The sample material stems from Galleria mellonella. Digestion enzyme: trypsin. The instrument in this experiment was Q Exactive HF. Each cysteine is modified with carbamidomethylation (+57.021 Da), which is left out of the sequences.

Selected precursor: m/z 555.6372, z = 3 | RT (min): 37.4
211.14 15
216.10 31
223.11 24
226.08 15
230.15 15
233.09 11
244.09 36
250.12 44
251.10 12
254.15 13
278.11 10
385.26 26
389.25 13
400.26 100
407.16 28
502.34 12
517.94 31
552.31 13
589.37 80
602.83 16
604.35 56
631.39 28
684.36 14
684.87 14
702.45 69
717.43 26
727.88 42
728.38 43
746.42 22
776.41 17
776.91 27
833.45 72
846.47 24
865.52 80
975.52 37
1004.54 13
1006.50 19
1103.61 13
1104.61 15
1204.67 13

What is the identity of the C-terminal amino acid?
Lysine, written K.

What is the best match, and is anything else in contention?
LPSYTKEELGFPGVK, 99%

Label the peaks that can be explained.
b2	211.14
PGV internal	254.15
y4	400.26
y14^3+	517.94
y10^2+	552.31
y11^2+	602.83
y6	604.35
y12^2+	684.36
y12^2+ isotope	684.87
y7	717.43
y13^2+	727.88
y13^2+ isotope	728.38
y14^2+	776.41
y14^2+ isotope	776.91
y8	846.47
y9	975.52
y10	1103.61
y11	1204.67
Likely co-fragmented peptide: NEYISILTR (2+), giving b2 244.09, y3 389.25, b3 407.16, y4 502.34, y5 589.37, y6 702.45, y7 865.52